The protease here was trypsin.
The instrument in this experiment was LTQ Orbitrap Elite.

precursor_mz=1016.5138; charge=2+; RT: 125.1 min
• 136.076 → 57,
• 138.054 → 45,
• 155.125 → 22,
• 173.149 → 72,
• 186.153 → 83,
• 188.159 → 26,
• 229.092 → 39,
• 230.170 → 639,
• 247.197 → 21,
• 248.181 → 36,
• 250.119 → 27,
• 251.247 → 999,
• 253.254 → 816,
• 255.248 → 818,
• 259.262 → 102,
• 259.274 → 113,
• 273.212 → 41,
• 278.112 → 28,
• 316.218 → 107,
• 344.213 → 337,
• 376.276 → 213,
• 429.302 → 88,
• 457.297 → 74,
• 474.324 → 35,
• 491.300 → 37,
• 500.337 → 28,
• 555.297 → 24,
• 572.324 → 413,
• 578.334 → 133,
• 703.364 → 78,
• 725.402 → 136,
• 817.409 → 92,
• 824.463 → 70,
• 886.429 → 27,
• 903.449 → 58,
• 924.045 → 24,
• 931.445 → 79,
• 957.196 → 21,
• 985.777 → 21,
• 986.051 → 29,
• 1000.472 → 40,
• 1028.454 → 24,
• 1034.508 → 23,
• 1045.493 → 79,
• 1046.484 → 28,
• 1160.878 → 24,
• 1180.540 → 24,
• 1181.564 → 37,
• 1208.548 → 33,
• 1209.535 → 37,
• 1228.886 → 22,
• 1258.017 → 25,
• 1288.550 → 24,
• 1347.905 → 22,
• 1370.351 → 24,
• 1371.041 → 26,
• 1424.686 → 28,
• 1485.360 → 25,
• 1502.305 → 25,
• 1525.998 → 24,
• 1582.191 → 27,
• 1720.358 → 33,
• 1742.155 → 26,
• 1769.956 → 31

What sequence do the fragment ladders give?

For the precursor at m/z 1016.5138 in charge state 2+, the neutral mass is 2031.013 Da.

y ions, from the C-terminus, starting at water plus a proton (19.018):
y1 376.276: +357.258 = K(+229.16)
y2 491.300: +115.024 = D
y3 578.334: +87.034 = S
y4 725.402: +147.068 = F
y5 824.463: +99.061 = V
From the last y ion to the whole peptide (MH+): 1207.56 = residues not identified by this step

With a proton (1.007) as the starting point, the b ladder from the N-terminus reads:
b1 344.213: +343.206 = N with the terminal +229.16
b2 457.297: +113.084 = L/I
b3 572.324: +115.027 = D
b4 703.364: +131.040 = M
b5 817.409: +114.045 = N
b6 931.445: +114.036 = N
b7 1045.493: +114.048 = N
b8 1208.548: +163.055 = Y

Matched to [TMT6plex]-NIDMNNNYVFSDK[TMT6plex], 2031.014 Da calc. Caveat: nothing in these steps tells L from I.

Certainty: 99%
Explained peaks: 136.076 is imm. Y, 230.170 is whole tag, 316.218 is a1, 344.213 is b1, 376.276 is y1, 429.302 is a2, 457.297 is b2, 491.300 is y2, 555.297 is b3-NH3, 572.324 is b3, 578.334 is y3, 703.364 is b4, 725.402 is y4, 817.409 is b5, 824.463 is y5, 903.449 is a6, 931.445 is b6, 1045.493 is b7, 1208.548 is b8